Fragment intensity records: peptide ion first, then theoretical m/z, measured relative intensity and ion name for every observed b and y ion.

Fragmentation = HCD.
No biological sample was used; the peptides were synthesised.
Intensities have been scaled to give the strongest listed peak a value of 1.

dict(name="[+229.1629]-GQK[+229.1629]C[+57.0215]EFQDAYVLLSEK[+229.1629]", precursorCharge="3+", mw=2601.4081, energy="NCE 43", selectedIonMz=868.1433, x=np.array([287.192, 376.276, 386.758, 415.250, 466.773, 505.318, 531.294, 592.350, 604.829, 668.858, 705.434, 726.371, 761.890, 772.508, 818.518, 843.422, 892.956, 917.587, 1061.581, 1080.650, 1151.687, 1208.650, 1451.735]), intensity=np.array([0.070, 0.430, 0.040, 0.080, 0.060, 0.150, 0.250, 0.350, 0.090, 0.120, 0.190, 1.000, 0.260, 0.030, 0.130, 0.090, 0.020, 0.040, 0.030, 0.010, 0.010, 0.010, 0.030]), ann=["b1", "y1", "b3++", "b2", "b4++", "y2", "b5++", "y3", "b6++", "b7++", "y4", "b8++", "b9++", "b3", "y5", "b10++", "b11++", "y6", "b5", "y7", "y8", "b6", "b8"])

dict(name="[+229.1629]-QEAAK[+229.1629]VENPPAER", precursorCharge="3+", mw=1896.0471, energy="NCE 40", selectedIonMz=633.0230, x=np.array([175.119, 304.162, 358.229, 472.251, 487.271, 493.805, 543.340, 558.308, 569.304, 607.861, 629.346, 664.882, 670.380, 683.347, 705.899, 713.409, 761.935, 770.420, 797.454, 812.390, 861.975, 911.458]), intensity=np.array([1.000, 0.034, 0.276, 0.155, 0.276, 0.431, 0.224, 0.241, 0.707, 0.448, 0.172, 0.879, 0.138, 0.362, 0.190, 0.069, 0.034, 0.138, 0.052, 0.138, 0.241, 0.207]), ann=["y1", "y2", "b1", "y4", "b2", "b5++", "b6++", "b3", "y5", "b7++", "b4", "b8++", "y10++", "y6", "y11++", "b9++", "b10++", "y12++", "b11++", "y7", "b12++", "y8"])

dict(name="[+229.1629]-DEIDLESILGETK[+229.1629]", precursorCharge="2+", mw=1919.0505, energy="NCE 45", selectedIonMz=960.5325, x=np.array([345.197, 376.276, 474.240, 477.323, 587.324, 606.366, 663.387, 702.351, 776.472, 788.438, 815.435, 889.556, 944.477, 976.588, 1031.509, 1144.594, 1218.714, 1257.678]), intensity=np.array([0.660, 0.270, 0.750, 0.260, 0.200, 0.050, 0.170, 1.000, 0.130, 0.020, 0.180, 0.020, 0.200, 0.040, 0.140, 0.020, 0.020, 0.010]), ann=["b1", "y1", "b2", "y2", "b3", "y3", "y4", "b4", "y5", "y12++", "b5", "y6", "b6", "y7", "b7", "b8", "y9", "b9"])

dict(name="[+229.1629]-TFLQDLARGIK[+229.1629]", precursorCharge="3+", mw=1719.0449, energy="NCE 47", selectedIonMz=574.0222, x=np.array([331.218, 351.745, 376.276, 387.263, 443.805, 478.286, 489.360, 501.319, 546.381, 565.348, 587.843, 591.370, 621.890, 695.424, 702.482, 719.429, 834.456, 886.604, 947.540, 1001.630, 1018.577, 1129.689, 1231.700, 1242.773]), intensity=np.array([0.740, 0.050, 0.890, 0.070, 0.760, 1.000, 0.170, 0.040, 0.710, 0.030, 0.060, 0.530, 0.050, 0.080, 0.020, 0.160, 0.680, 0.030, 0.050, 0.030, 0.040, 0.040, 0.010, 0.020]), ann=["b1", "y4++", "y1", "y5++", "y6++", "b2", "y2", "y7++", "y3", "y8++", "b8++", "b3", "y9++", "y10++", "y4", "b4", "b5", "y6", "b6", "y7", "b7", "y8", "b9", "y9"])

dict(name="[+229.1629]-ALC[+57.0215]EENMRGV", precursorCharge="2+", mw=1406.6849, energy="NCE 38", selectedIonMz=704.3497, x=np.array([118.086, 175.108, 301.207, 331.209, 414.291, 462.249, 574.322, 576.292, 617.299, 645.810, 703.365, 832.407, 834.377, 946.450, 994.408, 1077.491, 1107.492]), intensity=np.array([0.020, 0.060, 1.000, 0.060, 0.280, 0.070, 0.200, 0.200, 0.270, 0.030, 0.280, 0.300, 0.070, 0.310, 0.190, 0.130, 0.170]), ann=["y1", "y2", "b1", "y3", "b2", "y4", "b3", "y5", "b8++", "b9++", "b4", "b5", "y7", "b6", "y8", "b7", "y9"])

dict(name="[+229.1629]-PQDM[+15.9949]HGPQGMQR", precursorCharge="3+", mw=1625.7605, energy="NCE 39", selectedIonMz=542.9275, x=np.array([175.119, 303.178, 358.679, 387.190, 427.705, 434.218, 455.282, 455.719, 456.216, 491.239, 529.237, 570.308, 597.282, 619.298, 716.351, 717.344, 773.372, 854.403, 910.431, 911.424]), intensity=np.array([0.250, 0.060, 0.200, 0.100, 0.120, 0.060, 0.100, 0.150, 0.170, 0.350, 0.040, 1.000, 0.050, 0.220, 0.650, 0.440, 0.910, 0.050, 0.090, 0.050]), ann=["y1", "y2", "y6++", "y7++", "b5++", "y3", "b2", "y8++", "b6++", "y4", "y9++", "b3", "b9++", "y5", "y6", "b4", "y7", "b5", "y8", "b6"])

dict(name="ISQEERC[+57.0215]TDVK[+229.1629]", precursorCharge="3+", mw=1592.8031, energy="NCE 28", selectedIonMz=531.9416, x=np.array([201.123, 376.276, 475.344, 504.279, 560.240, 568.800, 590.371, 633.321, 697.351, 740.867]), intensity=np.array([0.120, 0.160, 0.130, 0.050, 0.050, 0.170, 0.060, 0.390, 0.600, 1.000]), ann=["b2", "y1", "y2", "y6++", "b9++", "y7++", "y3", "y8++", "y9++", "y10++"])

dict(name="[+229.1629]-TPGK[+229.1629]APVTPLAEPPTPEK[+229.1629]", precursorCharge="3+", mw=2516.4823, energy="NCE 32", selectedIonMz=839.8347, x=np.array([301.689, 331.218, 352.213, 376.276, 400.739, 421.779, 449.266, 457.297, 505.318, 505.824, 555.358, 602.371, 605.882, 703.419, 710.950, 746.469, 800.472, 810.990, 842.550, 859.516, 897.524, 913.587, 1026.567, 1094.143, 1097.604, 1109.708, 1210.756, 1307.741, 1620.973]), intensity=np.array([0.050, 0.170, 0.020, 0.080, 0.040, 0.020, 1.000, 0.090, 0.020, 0.020, 0.170, 0.300, 0.420, 0.060, 0.240, 0.280, 0.220, 0.660, 0.040, 0.080, 0.650, 0.070, 0.040, 0.050, 0.040, 0.030, 0.070, 0.050, 0.070]), ann=["y3++", "b1", "y4++", "y1", "y5++", "b4++", "y6++", "b5++", "y2", "b6++", "b7++", "y3", "b8++", "y4", "b10++", "b11++", "y5", "b12++", "b4", "b13++", "y6", "b5", "y7", "y17++", "y8", "b7", "b8", "y10", "b12"])